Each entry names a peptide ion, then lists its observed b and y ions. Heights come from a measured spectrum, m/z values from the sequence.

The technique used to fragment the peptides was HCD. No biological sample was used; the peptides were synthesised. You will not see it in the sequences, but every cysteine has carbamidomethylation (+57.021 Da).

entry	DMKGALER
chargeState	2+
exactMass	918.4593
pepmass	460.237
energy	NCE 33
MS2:
(175.119, 13%) y1
(247.075, 2%) b2
(304.162, 2%) y2
(337.203, 27%) y6^2
(402.723, 14%) y7^2
(417.246, 5%) y3
(488.283, 8%) y4
(545.304, 100%) y5
(673.399, 33%) y6

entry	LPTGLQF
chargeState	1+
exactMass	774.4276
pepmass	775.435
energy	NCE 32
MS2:
(211.144, 19%) b2
(294.145, 25%) y2
(312.192, 15%) b3
(369.213, 100%) b4
(482.297, 54%) b5
(610.356, 42%) b6
(662.351, 60%) y6

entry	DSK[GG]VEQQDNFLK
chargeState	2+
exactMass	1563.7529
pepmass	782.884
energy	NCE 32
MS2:
(147.113, 15%) y1
(203.066, 1%) b2
(260.197, 14%) y2
(407.265, 10%) y3
(445.204, 40%) b3
(521.308, 20%) y4
(544.273, 15%) b4
(636.335, 19%) y5
(673.315, 6%) b5
(681.854, 9%) y10^2
(725.370, 4%) y11^2
(764.394, 22%) y6
(801.374, 2%) b6
(892.452, 27%) y7
(929.432, 3%) b7
(1021.495, 100%) y8
(1044.459, 2%) b8
(1120.563, 72%) y9
(1158.502, 2%) b9
(1305.571, 2%) b10
(1362.701, 2%) y10

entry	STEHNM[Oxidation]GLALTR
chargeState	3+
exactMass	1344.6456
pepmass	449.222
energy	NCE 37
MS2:
(175.119, 28%) y1
(189.087, 6%) b2
(276.167, 21%) y2
(285.119, 2%) b5^2
(318.130, 2%) b3
(358.637, 1%) b6^2
(389.251, 33%) y3
(455.188, 4%) b4
(460.288, 100%) y4
(514.769, 3%) y9^2
(569.231, 8%) b5
(573.372, 11%) y5
(630.393, 19%) y6
(716.267, 2%) b6
(773.288, 12%) b7
(777.429, 1%) y7
(891.472, 3%) y8

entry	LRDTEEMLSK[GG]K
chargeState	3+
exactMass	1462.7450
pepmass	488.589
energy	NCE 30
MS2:
(147.113, 5%) y1
(243.637, 1%) b4^2
(270.192, 3%) b2
(295.187, 4%) y4^2
(308.158, 6%) b5^2
(360.707, 2%) y5^2
(372.680, 7%) b6^2
(385.219, 4%) b3
(389.251, 16%) y2
(438.200, 3%) b7^2
(476.283, 79%) y3
(486.267, 15%) b4
(489.750, 2%) y7^2
(538.258, 1%) b9^2
(589.367, 57%) y4
(615.310, 39%) b5
(720.407, 19%) y5
(744.352, 100%) b6
(849.450, 5%) y6
(875.393, 46%) b7
(988.477, 3%) b8

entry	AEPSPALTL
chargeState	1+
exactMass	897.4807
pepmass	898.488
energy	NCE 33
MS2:
(201.087, 13%) b2
(233.150, 13%) y2
(298.140, 11%) b3
(346.234, 11%) y3
(385.172, 7%) b4
(514.324, 100%) y5
(553.262, 9%) b6
(601.356, 5%) y6
(666.346, 10%) b7
(698.408, 29%) y7
(767.393, 5%) b8

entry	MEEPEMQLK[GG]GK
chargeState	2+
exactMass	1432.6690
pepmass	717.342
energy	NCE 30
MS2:
(147.113, 3%) y1
(204.134, 16%) y2
(261.090, 65%) b2
(390.133, 28%) b3
(446.272, 23%) y3
(522.779, 61%) y8^2
(559.356, 19%) y4
(587.300, 4%) y9^2
(687.415, 13%) y5
(818.455, 19%) y6
(947.498, 10%) y7
(1044.551, 100%) y8
(1173.593, 17%) y9
(1302.636, 4%) y10

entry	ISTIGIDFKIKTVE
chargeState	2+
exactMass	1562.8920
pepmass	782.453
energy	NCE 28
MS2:
(148.060, 40%) y1
(201.123, 56%) b2
(247.129, 36%) y2
(302.171, 49%) b3
(348.177, 15%) y3
(415.255, 16%) b4
(472.277, 16%) b5
(476.271, 46%) y4
(575.329, 43%) y10^2
(608.869, 21%) b11^2
(631.871, 36%) y11^2
(659.392, 54%) b12^2
(682.395, 84%) y12^2
(708.927, 100%) b13^2
(717.451, 31%) y6
(725.911, 73%) y13^2
(864.519, 42%) y7
(979.546, 85%) y8
(1088.635, 36%) b10
(1092.630, 28%) y9
(1149.651, 96%) y10
(1216.730, 42%) b11
(1262.735, 23%) y11

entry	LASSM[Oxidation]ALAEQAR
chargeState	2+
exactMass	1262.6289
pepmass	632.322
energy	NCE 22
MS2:
(175.119, 16%) y1
(185.128, 35%) b2
(246.156, 18%) y2
(272.160, 15%) b3
(359.193, 5%) b4
(374.215, 28%) y3
(453.229, 12%) y8^2
(496.745, 20%) y9^2
(503.257, 53%) y4
(506.228, 27%) b5
(540.261, 98%) y10^2
(574.294, 100%) y5
(575.780, 26%) y11^2
(577.265, 29%) b6
(687.378, 52%) y6
(690.349, 27%) b7
(758.416, 54%) y7
(761.386, 16%) b8
(890.429, 9%) b9
(905.451, 22%) y8
(992.483, 16%) y9
(1018.487, 6%) b10
(1079.515, 33%) y10
(1089.525, 6%) b11
(1150.552, 4%) y11